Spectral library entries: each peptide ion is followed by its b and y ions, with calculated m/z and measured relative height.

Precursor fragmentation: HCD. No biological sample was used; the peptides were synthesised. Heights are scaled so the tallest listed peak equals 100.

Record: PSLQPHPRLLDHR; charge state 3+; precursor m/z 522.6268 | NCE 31
[
175.119: 16 y1
185.092: 17 b2
298.176: 7 b3
312.178: 100 y2
426.235: 11 b4
453.767: 5 y7^2
522.297: 22 y8^2
523.287: 90 b5
570.823: 48 y9^2
627.851: 22 b11^2
634.852: 15 y10^2
691.394: 26 y11^2
696.381: 3 b12^2
734.910: 49 y12^2
1140.638: 2 y9
]

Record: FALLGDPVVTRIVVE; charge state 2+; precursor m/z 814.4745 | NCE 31
[
148.060: 5 y1
219.113: 65 b2
247.129: 13 y2
332.197: 72 b3
445.281: 9 b4
502.302: 3 b5
506.314: 5 y9^2
585.338: 4 b11^2
615.382: 4 y5
617.329: 11 b6
641.880: 3 b12^2
716.430: 10 y6
813.451: 1 b8
815.499: 11 y7
914.567: 4 y8
1011.620: 100 y9
1126.647: 14 y10
1183.668: 50 y11
1282.752: 2 b12
1296.752: 15 y12
1381.820: 4 b13
1409.836: 3 y13
]

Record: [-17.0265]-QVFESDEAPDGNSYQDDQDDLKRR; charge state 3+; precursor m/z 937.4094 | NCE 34
[
175.119: 58 y1
211.108: 4 b2
286.703: 8 y4^2
344.217: 9 y5^2
358.176: 50 b3
459.315: 3 y3
465.759: 18 y7^2
487.219: 26 b4
523.273: 20 y8^2
572.399: 36 y4
574.251: 9 b5
580.786: 5 y9^2
644.816: 6 y10^2
687.426: 29 y5
689.278: 4 b6
726.347: 8 y11^2
769.863: 10 y12^2
826.885: 4 y13^2
855.396: 100 y14^2
912.909: 26 y15^2
930.512: 23 y7
961.435: 82 y16^2
996.954: 26 y17^2
1045.538: 15 y8
1061.475: 12 y18^2
1118.989: 6 y19^2
1162.505: 15 y20^2
]

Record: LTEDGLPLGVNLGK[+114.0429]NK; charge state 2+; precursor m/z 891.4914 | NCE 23
[
147.113: 1 y1
215.139: 2 b2
261.156: 3 y2
459.209: 5 b4
516.230: 8 b5
560.315: 5 y4
577.338: 10 y10^2
629.314: 26 b6
633.880: 2 y11^2
662.391: 4 y12^2
673.399: 3 y5
719.904: 2 y13^2
726.367: 2 b7
784.426: 7 y14^2
787.442: 11 y6
834.949: 4 y15^2
839.451: 5 b8
886.510: 3 y7
943.532: 16 y8
995.541: 4 b10
1056.616: 3 y9
1153.669: 100 y10
1222.668: 3 b12
1266.753: 1 y11
1323.774: 4 y12
1438.801: 2 y13
1521.827: 1 b14
]

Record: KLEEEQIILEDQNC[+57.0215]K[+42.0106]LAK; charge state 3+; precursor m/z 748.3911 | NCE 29
[
147.113: 19 y1
218.150: 24 y2
331.234: 16 y3
371.229: 3 b3
379.190: 10 b6^2
435.732: 8 b7^2
452.239: 2 y7^2
500.271: 3 b4
501.340: 8 y4
509.753: 2 y8^2
629.314: 11 b5
630.816: 3 y10^2
661.370: 21 y5
757.373: 58 b6
775.413: 31 y6
870.457: 100 b7
903.472: 14 y7
983.541: 64 b8
1018.499: 42 y8
1096.625: 16 b9
1147.541: 35 y9
1225.667: 6 b10
1260.625: 27 y10
1340.694: 2 b11
1373.709: 2 y11
]

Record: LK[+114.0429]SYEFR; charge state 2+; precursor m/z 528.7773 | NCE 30
[
175.119: 7 y1
322.187: 8 y2
356.229: 8 b2
443.261: 3 b3
451.230: 4 y3
472.235: 17 y6^2
614.293: 14 y4
701.325: 100 y5
735.367: 1 b5
943.463: 15 y6
]

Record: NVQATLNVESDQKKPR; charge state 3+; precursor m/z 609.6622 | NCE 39
[
175.119: 15 y1
214.119: 48 b2
272.172: 82 y2
328.714: 3 y5^2
342.177: 20 b3
386.227: 3 y6^2
400.267: 35 y3
413.214: 4 b4
429.743: 11 y7^2
494.265: 12 y8^2
528.362: 19 y4
543.799: 16 y9^2
600.820: 30 y10^2
627.346: 2 b6
656.420: 64 y5
657.362: 12 y11^2
707.886: 12 y12^2
743.405: 14 y13^2
771.447: 17 y6
807.434: 5 y14^2
858.479: 65 y7
969.500: 14 b9
987.522: 100 y8
1086.590: 41 y9
1200.633: 52 y10
1313.717: 13 y11
1414.765: 9 y12
1485.802: 2 y13
]

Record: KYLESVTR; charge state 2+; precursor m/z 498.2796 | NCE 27
[
175.119: 5 y1
276.167: 2 y2
292.166: 13 b2
375.235: 3 y3
405.250: 7 b3
434.232: 1 y7^2
462.267: 22 y4
534.292: 3 b4
591.310: 36 y5
704.394: 97 y6
720.393: 1 b6
821.440: 1 b7
867.457: 100 y7
]